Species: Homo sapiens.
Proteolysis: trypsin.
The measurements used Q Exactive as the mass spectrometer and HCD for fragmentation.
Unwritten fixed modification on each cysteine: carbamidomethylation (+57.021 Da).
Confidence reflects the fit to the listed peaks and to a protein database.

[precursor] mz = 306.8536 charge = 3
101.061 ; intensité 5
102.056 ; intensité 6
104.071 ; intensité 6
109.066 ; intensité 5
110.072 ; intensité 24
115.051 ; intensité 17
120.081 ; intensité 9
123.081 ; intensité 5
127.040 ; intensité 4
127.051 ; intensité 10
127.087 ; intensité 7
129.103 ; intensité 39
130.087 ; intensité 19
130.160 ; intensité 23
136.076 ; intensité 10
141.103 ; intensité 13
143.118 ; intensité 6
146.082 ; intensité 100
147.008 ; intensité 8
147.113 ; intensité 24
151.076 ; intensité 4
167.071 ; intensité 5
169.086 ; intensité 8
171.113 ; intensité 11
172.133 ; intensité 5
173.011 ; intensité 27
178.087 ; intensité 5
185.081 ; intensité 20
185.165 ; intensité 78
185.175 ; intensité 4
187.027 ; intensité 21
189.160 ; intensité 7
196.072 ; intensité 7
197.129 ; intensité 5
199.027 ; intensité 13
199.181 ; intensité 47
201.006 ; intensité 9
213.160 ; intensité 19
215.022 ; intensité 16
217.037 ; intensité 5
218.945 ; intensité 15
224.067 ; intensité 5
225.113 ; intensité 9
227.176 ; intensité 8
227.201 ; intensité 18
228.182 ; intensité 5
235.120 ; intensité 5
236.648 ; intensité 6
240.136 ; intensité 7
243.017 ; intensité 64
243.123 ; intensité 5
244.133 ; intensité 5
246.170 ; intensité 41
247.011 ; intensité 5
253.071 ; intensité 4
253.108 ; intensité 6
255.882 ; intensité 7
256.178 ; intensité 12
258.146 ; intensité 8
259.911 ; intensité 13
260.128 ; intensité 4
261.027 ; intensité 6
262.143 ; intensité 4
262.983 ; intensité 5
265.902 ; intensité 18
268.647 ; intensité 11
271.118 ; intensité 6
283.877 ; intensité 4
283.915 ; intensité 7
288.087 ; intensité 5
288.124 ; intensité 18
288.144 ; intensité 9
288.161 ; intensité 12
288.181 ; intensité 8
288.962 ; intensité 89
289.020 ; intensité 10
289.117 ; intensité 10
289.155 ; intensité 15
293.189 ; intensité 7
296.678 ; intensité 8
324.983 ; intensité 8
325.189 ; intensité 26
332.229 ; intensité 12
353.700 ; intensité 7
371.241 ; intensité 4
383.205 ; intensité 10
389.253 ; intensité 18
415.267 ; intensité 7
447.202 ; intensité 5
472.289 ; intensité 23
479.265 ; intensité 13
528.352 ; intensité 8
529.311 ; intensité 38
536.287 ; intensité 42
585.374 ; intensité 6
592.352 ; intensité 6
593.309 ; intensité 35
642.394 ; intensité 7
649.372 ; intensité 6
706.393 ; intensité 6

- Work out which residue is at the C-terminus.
  The residue is lysine (K).

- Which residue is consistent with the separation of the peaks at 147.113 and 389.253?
  The spacing of 242.140 matches lysine (K) with a diglycine remnant of ubiquitin, whose residue mass is 242.138.

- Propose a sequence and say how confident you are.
  VLLGM(+15.99)K(+114.04)K [high]

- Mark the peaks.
  a2 (185.165) | y3 (536.287) | y1-H2O (129.103) | y4-CH4SO (529.311) | y4 (593.309) | y1 (147.113) | y3-CH4SO (472.289) | y1-NH3 (130.087) | b2 (213.160) | y2 (389.253) | y3^2 (268.647) | y5-CH4SO (642.394) | y5^2 (353.700) | y3-CH4SO^2 (236.648) | y5 (706.393) | y2-H2O (371.241)

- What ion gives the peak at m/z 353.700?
  Ion y5^2 is the peak at m/z 353.700: the last 5 residues (LGMKK), charge 2+.